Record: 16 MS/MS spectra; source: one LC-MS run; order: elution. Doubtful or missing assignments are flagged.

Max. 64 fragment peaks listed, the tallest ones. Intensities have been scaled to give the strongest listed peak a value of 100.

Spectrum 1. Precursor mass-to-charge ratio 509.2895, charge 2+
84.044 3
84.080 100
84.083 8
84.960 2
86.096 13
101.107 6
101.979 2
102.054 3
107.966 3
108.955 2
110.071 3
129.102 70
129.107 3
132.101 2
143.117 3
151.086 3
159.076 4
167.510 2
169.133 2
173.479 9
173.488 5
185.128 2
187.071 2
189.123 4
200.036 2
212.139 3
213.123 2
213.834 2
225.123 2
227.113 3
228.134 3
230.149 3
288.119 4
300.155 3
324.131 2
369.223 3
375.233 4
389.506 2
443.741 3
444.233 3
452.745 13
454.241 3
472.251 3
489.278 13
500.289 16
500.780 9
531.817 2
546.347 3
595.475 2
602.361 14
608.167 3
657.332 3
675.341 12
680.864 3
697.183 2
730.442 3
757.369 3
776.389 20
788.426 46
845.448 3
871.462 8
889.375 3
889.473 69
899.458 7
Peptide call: KTGELNSRL, 0.98
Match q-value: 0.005
Protein match: Antigen peptide transporter 2 (TAP2, Q03519)
Residues: 245-253
Taxon: Homo sapiens
Observed mass: 1016.564 Da
Ion assignments: y1 = 132.101 | y3 = 375.233 | y4 = 489.278 | y5 = 602.361 | y7 = 788.426 | y8 = 889.473 | b2 = 230.149 | b8 2+ = 443.741 | y4-NH3 = 472.251 | y8-H2O = 871.462 | b2-H2O = 212.139 | b2-NH3 = 213.123 | a1 = 101.107 | p-NH3 2+ = 500.780 | internal TGE = 288.119 | internal GEL = 300.155 | E-H2O immonium = 84.044 | K-NH3 immonium = 84.080 | L/I immonium = 86.096 | E immonium = 102.054

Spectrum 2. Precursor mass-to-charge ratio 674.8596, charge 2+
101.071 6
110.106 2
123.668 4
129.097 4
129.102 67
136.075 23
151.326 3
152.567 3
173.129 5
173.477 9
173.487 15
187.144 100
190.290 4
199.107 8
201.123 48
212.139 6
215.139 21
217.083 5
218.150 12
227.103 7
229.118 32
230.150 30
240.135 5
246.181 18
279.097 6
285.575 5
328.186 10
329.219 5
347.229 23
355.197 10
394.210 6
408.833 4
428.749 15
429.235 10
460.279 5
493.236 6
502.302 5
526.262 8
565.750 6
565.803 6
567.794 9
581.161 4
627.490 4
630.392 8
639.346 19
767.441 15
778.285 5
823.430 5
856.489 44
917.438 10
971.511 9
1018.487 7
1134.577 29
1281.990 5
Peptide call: TIYDPEKGNIKA, 0.98
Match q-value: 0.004
Protein match: Kelch-like protein 29 (KLHL29, Q96CT2)
Residues: 792-803
Taxon: Homo sapiens
Observed mass: 1347.705 Da
Ion assignments: y2 = 218.150 | y5 = 502.302 | y6 = 630.392 | y8 = 856.489 | y8 2+ = 428.749 | y9 = 971.511 | y10 = 1134.577 | y10 2+ = 567.794 | b2 = 215.139 | b4 = 493.236 | b9 = 1018.487 | y2-NH3 = 201.123 | a2 = 187.144 | internal PE-CO = 199.107 | internal PE = 227.103 | internal YD = 279.097 | internal PEK = 355.197 | internal PEKGN = 526.262 | internal PEKGNI = 639.346 | Y immonium = 136.075

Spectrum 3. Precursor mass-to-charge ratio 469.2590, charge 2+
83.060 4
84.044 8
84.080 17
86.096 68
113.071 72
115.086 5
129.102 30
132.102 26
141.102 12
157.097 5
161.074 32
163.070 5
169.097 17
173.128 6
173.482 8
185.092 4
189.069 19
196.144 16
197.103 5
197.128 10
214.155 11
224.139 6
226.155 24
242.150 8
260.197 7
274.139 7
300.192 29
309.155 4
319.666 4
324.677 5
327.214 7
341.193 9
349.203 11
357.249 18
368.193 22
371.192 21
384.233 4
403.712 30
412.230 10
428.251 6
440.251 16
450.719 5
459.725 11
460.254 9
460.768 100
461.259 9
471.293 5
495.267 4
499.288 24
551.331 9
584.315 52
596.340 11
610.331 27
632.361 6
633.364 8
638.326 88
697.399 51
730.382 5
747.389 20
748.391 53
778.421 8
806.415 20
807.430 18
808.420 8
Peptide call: SPRAPEPAL, 0.85; another sequence or form, 0.15
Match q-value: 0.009
Protein match: Neuropeptide W (NPW, Q8N729)
Residues: 117-125
Taxon: Homo sapiens
Observed mass: 936.503 Da
Ion assignments: y1 = 132.102 | y3 = 300.192 | b2 = 185.092 | b3 = 341.193 | b4 = 412.230 | b6 = 638.326 | b6 2+ = 319.666 | b7 2+ = 368.193 | b8 = 806.415 | b8 2+ = 403.712 | a2 = 157.097 | a4 = 384.233 | a6 = 610.331 | a8 = 778.421 | p-H2O 2+ = 460.254 | E-H2O immonium = 84.044 | L/I immonium = 86.096
Likely interfering peptide: KVAEAPPNL (2+), giving b4 = 428.251 | y4 = 440.251 | b5 = 499.288 | b6 = 596.340 | b8 = 807.430

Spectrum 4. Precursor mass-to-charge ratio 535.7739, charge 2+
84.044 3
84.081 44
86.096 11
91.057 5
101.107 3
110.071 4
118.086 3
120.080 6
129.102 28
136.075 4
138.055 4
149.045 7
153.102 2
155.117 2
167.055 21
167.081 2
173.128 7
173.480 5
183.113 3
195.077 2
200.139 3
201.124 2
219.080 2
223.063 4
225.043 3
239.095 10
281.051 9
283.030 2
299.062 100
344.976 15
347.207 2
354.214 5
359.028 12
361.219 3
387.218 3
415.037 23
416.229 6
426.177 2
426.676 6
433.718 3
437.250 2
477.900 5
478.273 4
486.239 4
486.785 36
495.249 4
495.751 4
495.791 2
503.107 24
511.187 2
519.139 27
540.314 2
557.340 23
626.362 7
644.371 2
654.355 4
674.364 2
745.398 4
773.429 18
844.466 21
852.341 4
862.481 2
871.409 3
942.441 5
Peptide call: unassigned
Observed mass: 1069.533 Da

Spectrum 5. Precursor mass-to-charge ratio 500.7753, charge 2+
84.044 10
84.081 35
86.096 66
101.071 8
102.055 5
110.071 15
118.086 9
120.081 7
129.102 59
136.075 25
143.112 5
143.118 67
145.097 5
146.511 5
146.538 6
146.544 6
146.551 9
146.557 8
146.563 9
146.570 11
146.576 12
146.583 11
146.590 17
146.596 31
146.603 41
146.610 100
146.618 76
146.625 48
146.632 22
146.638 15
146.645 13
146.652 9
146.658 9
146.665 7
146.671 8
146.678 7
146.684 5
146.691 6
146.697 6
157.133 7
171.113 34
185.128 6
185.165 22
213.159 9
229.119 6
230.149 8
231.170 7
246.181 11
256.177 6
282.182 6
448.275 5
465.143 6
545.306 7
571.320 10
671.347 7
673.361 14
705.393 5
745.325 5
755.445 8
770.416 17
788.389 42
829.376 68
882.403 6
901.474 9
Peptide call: VLDQLRGEA, 0.80; another sequence or form, 0.20
Observed mass: 999.536 Da
Ion assignments: y5 = 545.306 | y6 = 673.361 | y7 = 788.389 | y8 = 901.474 | b2 = 213.159 | a2 = 185.165 | E-H2O immonium = 84.044 | L/I immonium = 86.096 | Q immonium = 101.071 | E immonium = 102.055

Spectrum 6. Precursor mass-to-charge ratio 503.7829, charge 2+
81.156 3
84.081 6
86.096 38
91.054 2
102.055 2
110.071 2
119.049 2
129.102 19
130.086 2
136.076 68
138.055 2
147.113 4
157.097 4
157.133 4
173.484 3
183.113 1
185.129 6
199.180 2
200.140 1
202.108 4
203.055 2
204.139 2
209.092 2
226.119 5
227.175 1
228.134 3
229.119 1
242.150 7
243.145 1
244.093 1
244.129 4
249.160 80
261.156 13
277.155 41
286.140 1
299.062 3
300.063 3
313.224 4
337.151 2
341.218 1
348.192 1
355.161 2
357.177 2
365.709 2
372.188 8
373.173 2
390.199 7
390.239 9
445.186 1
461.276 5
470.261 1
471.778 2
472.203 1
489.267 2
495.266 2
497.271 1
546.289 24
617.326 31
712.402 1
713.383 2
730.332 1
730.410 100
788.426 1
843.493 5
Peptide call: YILAEELR, 0.60; YLIAKGQDV, 0.20; another sequence or form, 0.20
More than one sequence is compatible with the scan.
Observed mass: 1005.551 Da
Ion assignments for the first candidate: y4 = 546.289 | y5 = 617.326 | y6 = 730.410 | y6 2+ = 365.709 | y7 = 843.493 | b2 = 277.155 | b3 = 390.239 | b4 = 461.276 | y6-H2O = 712.402 | y6-NH3 = 713.383 | a2 = 249.160 | p-NH3 2+ = 495.266 | internal LA-CO = 157.133 | internal LA = 185.129 | internal IL-CO = 199.180 | internal IL = 227.175 | L/I immonium = 86.096 | E immonium = 102.055 | Y immonium = 136.076

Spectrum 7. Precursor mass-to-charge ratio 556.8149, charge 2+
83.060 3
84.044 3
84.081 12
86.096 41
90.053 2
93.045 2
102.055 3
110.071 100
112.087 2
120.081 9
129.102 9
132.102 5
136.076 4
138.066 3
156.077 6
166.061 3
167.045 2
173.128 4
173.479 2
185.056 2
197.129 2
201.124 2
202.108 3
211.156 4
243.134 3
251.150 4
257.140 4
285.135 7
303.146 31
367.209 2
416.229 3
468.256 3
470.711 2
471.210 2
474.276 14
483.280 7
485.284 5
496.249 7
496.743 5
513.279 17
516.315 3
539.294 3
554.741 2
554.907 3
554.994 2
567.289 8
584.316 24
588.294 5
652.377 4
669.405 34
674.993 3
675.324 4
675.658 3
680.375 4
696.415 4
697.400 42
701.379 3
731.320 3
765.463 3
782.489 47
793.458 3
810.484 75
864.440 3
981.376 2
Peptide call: RVQEAIIHF, 0.90
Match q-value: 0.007
Protein match: Anaphase-promoting complex subunit 7 (ANAPC7, Q9UJX3)
Residues: 354-362
Taxon: Homo sapiens
Observed mass: 1111.615 Da
Ion assignments: y2 = 303.146 | y3 = 416.229 | b4 = 513.279 | b4 2+ = 257.140 | b5 = 584.316 | b6 = 697.400 | b7 = 810.484 | b8 2+ = 474.276 | y2-H2O = 285.135 | b3-NH3 = 367.209 | b4-NH3 = 496.249 | b5-NH3 = 567.289 | b6-NH3 = 680.375 | b7-NH3 = 793.458 | a4 = 485.284 | a6 = 669.405 | a7 = 782.489 | internal IH = 251.150 | E-H2O immonium = 84.044 | L/I immonium = 86.096 | E immonium = 102.055 | H immonium = 110.071 | R-NH3 immonium = 112.087 | F immonium = 120.081

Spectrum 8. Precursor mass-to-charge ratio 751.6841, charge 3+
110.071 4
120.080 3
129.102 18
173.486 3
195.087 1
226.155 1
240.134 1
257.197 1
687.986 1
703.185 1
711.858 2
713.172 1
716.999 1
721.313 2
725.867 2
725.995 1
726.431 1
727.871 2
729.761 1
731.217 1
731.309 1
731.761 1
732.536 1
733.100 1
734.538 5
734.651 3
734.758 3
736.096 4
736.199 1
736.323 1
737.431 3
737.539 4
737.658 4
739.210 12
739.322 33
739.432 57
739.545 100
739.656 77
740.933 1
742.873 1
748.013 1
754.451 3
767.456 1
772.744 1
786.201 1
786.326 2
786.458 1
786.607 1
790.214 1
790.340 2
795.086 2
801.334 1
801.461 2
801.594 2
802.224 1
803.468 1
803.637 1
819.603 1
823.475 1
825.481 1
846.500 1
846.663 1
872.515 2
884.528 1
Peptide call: unassigned
Observed mass: 2252.030 Da

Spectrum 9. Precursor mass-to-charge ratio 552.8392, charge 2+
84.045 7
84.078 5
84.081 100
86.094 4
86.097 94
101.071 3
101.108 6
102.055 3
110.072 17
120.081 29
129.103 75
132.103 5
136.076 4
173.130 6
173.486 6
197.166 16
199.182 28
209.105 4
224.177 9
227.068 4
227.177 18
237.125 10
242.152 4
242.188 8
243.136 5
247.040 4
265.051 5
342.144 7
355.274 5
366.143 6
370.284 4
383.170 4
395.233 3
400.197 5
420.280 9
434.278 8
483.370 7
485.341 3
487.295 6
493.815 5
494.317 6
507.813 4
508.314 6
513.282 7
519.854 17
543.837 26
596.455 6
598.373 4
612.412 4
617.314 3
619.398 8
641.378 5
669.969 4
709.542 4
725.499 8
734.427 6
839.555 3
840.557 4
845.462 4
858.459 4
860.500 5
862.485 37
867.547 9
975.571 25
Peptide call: unassigned
Observed mass: 1103.664 Da

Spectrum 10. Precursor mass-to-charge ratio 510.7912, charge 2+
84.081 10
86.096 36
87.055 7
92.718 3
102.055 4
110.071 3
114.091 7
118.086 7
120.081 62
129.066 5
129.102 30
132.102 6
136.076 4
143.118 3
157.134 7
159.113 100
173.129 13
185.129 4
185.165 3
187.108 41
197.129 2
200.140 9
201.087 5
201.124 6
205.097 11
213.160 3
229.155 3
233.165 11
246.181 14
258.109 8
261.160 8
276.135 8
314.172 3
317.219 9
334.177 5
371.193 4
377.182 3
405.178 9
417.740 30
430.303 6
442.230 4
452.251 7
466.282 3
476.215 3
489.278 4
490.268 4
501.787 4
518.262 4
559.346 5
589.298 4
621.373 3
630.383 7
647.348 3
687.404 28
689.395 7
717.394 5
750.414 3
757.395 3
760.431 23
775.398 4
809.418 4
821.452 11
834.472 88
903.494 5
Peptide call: SVFQELGKL, 0.95
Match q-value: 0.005
Protein match: Secretogranin-2 (SCG2, P13521)
Residues: 200-208
Taxon: Homo sapiens
Observed mass: 1019.568 Da
Ion assignments: y1 = 132.102 | y3 = 317.219 | y4 = 430.303 | y5 = 559.346 | y6 = 687.404 | y7 = 834.472 | y7 2+ = 417.740 | b2 = 187.108 | b3 = 334.177 | y1-H2O = 114.091 | a2 = 159.113 | p-H2O 2+ = 501.787 | internal QE = 258.109 | internal FQ = 276.135 | internal QEL = 371.193 | internal FQE = 405.178 | internal FQEL = 518.262 | K-NH3 immonium = 84.081 | L/I immonium = 86.096 | E immonium = 102.055 | F immonium = 120.081

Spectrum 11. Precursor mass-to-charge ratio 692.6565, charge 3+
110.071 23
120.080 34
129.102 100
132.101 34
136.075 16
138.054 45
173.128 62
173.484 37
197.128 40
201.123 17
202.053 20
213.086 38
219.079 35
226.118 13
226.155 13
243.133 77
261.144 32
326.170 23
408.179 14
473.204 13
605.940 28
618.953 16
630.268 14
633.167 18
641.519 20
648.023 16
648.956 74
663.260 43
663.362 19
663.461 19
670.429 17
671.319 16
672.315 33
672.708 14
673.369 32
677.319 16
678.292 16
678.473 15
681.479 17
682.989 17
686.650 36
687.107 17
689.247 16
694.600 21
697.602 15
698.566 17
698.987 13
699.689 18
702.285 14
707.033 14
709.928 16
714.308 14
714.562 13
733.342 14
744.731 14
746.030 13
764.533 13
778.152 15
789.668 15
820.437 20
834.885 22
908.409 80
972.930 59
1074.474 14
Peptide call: unidentified
Observed mass: 2074.948 Da

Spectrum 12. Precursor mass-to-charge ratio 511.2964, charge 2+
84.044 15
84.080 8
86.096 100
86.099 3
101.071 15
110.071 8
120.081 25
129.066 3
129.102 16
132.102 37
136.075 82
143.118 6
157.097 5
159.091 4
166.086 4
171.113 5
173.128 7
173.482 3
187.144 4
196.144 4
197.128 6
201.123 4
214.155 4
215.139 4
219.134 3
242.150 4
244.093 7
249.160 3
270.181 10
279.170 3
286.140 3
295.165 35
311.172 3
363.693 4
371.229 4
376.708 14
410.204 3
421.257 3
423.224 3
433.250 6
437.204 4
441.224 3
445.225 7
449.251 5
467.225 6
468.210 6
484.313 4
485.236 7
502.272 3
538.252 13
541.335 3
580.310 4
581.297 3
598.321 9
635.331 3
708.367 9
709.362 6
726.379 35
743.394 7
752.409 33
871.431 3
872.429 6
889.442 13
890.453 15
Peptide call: not identified
Observed mass: 1020.578 Da
A peptide near this m/z would explain some peaks: QLADGLQYI (2+), giving y1 = 132.102 | b2 = 242.150 | y2 = 295.165 | y3 = 423.224 | b5 = 485.236 | b6 = 598.321 | b7 = 726.379 | b8 = 889.442

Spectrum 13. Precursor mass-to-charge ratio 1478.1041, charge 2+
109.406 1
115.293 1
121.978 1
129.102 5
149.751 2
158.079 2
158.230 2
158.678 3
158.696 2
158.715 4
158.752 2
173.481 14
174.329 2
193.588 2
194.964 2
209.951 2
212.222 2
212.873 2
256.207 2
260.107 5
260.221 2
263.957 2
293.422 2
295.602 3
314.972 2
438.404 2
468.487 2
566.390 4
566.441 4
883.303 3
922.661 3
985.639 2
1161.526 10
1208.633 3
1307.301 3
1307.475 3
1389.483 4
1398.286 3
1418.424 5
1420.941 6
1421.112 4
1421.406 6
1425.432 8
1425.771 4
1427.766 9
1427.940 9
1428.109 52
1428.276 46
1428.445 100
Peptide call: no reliable match
Observed mass: 2954.194 Da

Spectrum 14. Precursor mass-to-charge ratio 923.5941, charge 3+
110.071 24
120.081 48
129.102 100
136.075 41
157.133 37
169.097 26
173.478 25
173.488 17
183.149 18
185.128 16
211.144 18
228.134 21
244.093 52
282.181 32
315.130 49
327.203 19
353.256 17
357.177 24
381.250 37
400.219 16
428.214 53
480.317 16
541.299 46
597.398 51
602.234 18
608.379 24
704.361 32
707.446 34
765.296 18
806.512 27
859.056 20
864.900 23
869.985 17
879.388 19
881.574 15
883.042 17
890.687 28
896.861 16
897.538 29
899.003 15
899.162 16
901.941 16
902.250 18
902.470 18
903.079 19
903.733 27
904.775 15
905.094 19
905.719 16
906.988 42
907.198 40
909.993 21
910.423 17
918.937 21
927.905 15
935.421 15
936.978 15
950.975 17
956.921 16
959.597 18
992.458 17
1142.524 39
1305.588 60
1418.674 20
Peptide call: unidentified
Observed mass: 2767.760 Da

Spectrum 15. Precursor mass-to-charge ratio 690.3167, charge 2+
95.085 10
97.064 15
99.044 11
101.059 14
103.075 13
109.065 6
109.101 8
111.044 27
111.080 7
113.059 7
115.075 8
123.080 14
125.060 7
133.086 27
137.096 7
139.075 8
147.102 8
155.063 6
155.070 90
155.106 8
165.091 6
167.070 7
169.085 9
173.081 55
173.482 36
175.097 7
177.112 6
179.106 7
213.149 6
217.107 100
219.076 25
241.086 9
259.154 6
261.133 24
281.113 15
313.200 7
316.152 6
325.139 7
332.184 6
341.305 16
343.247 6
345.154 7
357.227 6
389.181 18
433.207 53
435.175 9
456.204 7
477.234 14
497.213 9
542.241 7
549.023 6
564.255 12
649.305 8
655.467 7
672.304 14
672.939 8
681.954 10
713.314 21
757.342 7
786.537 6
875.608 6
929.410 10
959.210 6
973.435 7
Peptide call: unknown
Observed mass: 1378.619 Da

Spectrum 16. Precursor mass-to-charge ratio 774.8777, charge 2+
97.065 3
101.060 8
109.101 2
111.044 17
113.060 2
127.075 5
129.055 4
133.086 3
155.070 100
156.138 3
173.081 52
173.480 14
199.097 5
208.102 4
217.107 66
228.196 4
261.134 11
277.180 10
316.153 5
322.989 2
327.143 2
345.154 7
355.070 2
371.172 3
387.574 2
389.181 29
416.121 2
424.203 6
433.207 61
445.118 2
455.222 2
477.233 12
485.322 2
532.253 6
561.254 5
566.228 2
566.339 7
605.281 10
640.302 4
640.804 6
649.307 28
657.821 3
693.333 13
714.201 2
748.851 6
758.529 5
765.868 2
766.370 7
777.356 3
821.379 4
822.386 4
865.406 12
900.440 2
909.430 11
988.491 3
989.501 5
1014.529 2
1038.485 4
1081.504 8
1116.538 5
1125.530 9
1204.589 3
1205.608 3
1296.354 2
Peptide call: unknown
Observed mass: 1547.741 Da

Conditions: The biological source of the sample is Homo sapiens. Proteolytic digestion was not part of the sample preparation. Which instrument and fragmentation? Orbitrap Fusion and HCD.